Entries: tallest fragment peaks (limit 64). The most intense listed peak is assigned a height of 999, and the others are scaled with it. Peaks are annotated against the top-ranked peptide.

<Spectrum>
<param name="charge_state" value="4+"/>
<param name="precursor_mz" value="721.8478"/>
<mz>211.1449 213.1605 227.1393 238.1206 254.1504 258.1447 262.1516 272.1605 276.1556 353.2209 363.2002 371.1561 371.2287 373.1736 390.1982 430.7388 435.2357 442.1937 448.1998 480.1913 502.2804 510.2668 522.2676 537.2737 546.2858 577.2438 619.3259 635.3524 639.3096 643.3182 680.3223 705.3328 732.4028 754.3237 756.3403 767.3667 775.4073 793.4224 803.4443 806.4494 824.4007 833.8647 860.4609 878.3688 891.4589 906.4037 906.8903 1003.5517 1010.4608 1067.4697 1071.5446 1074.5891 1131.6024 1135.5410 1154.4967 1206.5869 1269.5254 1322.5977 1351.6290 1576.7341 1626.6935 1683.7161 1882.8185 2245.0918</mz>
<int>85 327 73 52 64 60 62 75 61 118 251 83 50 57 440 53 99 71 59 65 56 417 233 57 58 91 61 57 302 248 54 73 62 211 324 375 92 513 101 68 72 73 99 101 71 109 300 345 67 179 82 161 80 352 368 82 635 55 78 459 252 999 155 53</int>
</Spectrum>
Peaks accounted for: LP internal = 211.1449; b3-H2O+ = 254.1504; y2+ = 262.1516; b3+ = 272.1605; y3+ = 363.2002; LPSH internal = 435.2357; b10++ = 502.2804; y4+ = 510.2668; PSHLS internal = 522.2676; y5+ = 639.3096; y14++ = 756.3403; y6+ = 767.3667; b8-H2O+ = 775.4073; b8+ = 793.4224; b10+ = 1003.5517; y8+ = 1010.4608; y9+ = 1067.4697; b11+ = 1074.5891; b12+ = 1131.6024; y10+ = 1154.4967; y11+ = 1269.5254
Best match: SALPSHLSPLAGAGNGGKDSGNEQEFTSR
Match confidence: secure, 99%
Close rivals: n/a
Mods: none | Theoretical neutral mass: 2883.3747 Da | Precursor mass error: -4.4 ppm | Bonds covered: 15 of 28 | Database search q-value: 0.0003

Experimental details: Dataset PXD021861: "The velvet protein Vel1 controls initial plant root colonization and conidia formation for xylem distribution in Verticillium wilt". The sample comes from Verticillium dahliae JR2. Recorded for this sample: strain: JR2; material: mycelium; medium: potato dextrose medium; time: 72 h growth; extract: GFP-Trap affinity pull-down. Enzyme used for proteolysis: trypsin. The experiment used Q Exactive HF as its mass spectrometer. Fragments with a clear isotope pattern were recalculated as singly charged ions.